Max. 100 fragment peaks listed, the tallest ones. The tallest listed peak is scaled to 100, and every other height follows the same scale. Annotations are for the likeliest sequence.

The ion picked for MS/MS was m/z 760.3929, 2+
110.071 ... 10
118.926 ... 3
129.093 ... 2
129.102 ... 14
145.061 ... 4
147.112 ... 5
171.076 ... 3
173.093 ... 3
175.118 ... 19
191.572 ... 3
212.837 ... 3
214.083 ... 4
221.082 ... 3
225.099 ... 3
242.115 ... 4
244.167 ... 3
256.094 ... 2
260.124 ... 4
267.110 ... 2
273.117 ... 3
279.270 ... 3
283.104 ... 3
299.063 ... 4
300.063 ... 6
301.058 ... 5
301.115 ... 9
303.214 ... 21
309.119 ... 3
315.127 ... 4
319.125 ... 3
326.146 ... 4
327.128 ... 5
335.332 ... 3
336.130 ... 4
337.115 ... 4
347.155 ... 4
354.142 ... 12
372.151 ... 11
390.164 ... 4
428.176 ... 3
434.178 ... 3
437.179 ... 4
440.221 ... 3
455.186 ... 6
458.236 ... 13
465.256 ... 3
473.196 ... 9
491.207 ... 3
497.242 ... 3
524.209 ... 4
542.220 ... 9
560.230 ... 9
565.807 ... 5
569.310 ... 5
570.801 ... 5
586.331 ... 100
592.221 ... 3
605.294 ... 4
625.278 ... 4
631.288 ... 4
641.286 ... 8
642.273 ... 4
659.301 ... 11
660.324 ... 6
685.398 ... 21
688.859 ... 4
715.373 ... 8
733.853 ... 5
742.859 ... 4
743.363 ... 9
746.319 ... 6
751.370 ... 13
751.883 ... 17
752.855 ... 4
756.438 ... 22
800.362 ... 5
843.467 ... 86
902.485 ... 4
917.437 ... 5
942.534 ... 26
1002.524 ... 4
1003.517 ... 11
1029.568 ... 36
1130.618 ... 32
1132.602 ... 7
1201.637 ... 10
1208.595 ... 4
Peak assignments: y1 = 147.112, y2 = 303.214, y5 = 586.331, y6 = 685.398, y7 = 756.438, y8 = 843.467, y9 = 942.534, y10 = 1029.568, y11 = 1130.618, y11++ = 565.807, y12 = 1201.637, b2 = 145.061, b4 = 319.125, b5 = 390.164, b6 = 491.207, y1-H2O = 129.102, y5-NH3 = 569.310, b3-H2O = 214.083, b4-H2O = 301.115, b5-H2O = 372.151, b6-H2O = 473.196, b7-H2O = 560.230, b8-H2O = 659.301, prec-NH3++ = 751.883, internal AT = 173.093, internal SAT-H2O = 242.115, internal SAT = 260.124, internal SSAT = 347.155
Top hit: GSSSATSVSAVPADRK (confident, 99%)
Precursor error: +4.9 ppm | Intensity explained: 62% | Backbone bonds with an ion: 11 of 15 | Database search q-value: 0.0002 | Source protein: Zinc finger protein 185 (ZNF185, O15231) | Protein positions: 372-387 | Protein's organism: Homo sapiens | Precursor neutral mass: 1518.771 Da

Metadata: The study's record names Homo sapiens and Mus musculus. Proteins were proteolysed with trypsin. For these measurements the instrument was Q Exactive.